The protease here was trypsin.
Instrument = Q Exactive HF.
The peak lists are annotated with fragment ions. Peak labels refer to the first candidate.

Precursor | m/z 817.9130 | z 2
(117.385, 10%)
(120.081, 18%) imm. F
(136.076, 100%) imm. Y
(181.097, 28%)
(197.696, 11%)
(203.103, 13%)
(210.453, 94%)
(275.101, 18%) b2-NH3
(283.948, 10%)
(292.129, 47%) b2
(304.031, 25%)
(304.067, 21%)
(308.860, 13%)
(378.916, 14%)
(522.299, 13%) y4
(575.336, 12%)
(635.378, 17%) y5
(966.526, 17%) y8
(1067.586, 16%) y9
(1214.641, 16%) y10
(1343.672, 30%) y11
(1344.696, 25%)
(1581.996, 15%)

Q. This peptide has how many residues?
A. It has 13 residues.

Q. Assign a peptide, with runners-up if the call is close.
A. YQEFTSLMLDFLK, 99%

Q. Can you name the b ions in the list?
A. b2.

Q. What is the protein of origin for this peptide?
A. Clathrin heavy chain (TGME49_290950, S8G8J0), residues 589 to 601.

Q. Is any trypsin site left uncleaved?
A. The peptide contains none.

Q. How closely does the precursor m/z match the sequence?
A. Since the calculated m/z is 817.9104, the error works out to +3.2 ppm.